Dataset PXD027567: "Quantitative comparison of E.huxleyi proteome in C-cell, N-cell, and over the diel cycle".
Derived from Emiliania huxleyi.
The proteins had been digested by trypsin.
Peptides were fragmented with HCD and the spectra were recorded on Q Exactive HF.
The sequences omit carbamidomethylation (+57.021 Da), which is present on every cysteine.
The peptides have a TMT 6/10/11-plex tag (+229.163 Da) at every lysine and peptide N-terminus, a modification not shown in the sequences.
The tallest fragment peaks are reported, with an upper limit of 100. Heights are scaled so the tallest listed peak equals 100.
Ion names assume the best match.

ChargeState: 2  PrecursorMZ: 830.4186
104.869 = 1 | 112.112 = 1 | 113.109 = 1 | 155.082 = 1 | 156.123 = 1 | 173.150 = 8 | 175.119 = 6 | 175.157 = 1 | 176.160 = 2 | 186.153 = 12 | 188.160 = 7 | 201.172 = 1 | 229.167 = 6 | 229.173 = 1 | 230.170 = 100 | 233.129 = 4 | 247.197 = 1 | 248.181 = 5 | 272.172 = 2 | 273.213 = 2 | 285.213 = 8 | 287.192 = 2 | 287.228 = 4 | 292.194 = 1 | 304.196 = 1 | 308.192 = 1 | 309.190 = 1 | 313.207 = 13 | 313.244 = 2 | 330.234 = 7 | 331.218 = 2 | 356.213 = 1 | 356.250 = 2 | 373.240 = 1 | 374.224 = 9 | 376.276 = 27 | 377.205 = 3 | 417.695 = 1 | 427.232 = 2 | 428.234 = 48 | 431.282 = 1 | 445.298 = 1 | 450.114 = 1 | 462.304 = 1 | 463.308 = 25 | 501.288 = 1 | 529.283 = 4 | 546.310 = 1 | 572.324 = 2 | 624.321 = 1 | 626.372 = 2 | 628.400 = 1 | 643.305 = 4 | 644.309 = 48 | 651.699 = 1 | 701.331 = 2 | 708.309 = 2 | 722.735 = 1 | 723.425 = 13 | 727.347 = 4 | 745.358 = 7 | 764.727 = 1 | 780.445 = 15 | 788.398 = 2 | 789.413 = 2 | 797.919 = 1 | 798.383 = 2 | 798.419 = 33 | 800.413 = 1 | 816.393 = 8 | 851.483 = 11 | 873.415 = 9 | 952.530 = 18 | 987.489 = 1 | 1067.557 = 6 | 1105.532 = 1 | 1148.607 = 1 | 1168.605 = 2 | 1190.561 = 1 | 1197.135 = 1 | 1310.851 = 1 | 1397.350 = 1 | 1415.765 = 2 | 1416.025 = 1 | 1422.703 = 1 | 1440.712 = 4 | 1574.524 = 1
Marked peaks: 376.276 = y1 +K, 463.308 = y2 +S, 626.372 = y3 +Y, 723.425 = y4 +P, 780.445 = y5 +G, 851.483 = y6 +A, 952.530 = y7 +T, 1067.557 = y8 +D, 1168.605 = y9 +T, 377.205 = b1 +M(+15.99), 708.309 = b4 +DTD, 445.298 = y2-H2O, 428.234 = b2-CH4SO, 529.283 = b3-CH4SO, 644.309 = b4-CH4SO, 745.358 = b5-CH4SO, 816.393 = b6-CH4SO, 873.415 = b7-CH4SO, 798.419 = prec-CH4SO²⁺, 230.170 = tag ion
Ranking:
1. M(+15.99)DTDTAGPYSK (99%)
Modifications: oxidation on M1
Chemical formula: C65[13C]8H116N14[15N]2O25S
Calculated mass: 1658.8227 Da
Mass error: -0.1 ppm
Share of listed intensity explained: 69%